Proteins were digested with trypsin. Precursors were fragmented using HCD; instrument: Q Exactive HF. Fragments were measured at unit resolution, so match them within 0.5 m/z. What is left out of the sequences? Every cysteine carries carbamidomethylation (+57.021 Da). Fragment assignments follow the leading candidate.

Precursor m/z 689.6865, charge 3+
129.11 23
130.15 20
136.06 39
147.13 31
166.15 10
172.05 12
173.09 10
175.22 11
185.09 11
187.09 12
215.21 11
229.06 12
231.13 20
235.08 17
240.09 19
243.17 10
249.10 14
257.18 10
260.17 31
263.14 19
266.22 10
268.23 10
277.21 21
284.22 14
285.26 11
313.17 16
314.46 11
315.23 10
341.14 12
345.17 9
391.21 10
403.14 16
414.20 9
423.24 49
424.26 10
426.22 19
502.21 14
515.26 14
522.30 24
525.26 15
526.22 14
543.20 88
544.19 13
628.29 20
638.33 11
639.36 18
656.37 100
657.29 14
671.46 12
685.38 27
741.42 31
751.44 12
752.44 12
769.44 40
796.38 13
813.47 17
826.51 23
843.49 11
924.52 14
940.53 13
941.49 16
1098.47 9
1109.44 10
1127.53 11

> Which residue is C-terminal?
Lysine, symbol K.

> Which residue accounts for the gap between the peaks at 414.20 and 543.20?
The residue mass of glutamate (E) is 129.04, which matches the gap of 129.00.

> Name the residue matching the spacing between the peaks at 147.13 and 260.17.
Subtraction gives 113.04, which matches the residue mass of leucine or isoleucine (L/I) (113.08).

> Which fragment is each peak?
147.13 y1
260.17 y2
423.24 y3
522.30 y4
685.38 y5
813.47 y6
941.49 y7
1127.53 y9
414.20 b3
543.20 b4
656.37 b5
769.44 b6
826.51 b7
940.53 b8
129.11 y1-H2O
243.17 y2-NH3
796.38 y6-NH3
924.52 y7-NH3
525.26 b4-H2O
638.33 b5-H2O
751.44 b6-H2O
257.18 a2
515.26 a4
741.42 a6
628.29 a5 or b11 2+
136.06 imm Y
424.26 y3 isotope
544.19 b4 isotope
657.29 b5 isotope

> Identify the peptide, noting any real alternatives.
QREEIIGNGEQQYVYLK
Posterior probability: 0.99

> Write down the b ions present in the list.
b3, b4, b5, b6, b7 and b8.

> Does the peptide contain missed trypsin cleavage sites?
1 missed, following R2.

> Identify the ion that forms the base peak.
m/z 656.37 corresponds to b5, i.e. the first 5 residues (QREEI), charge 1+.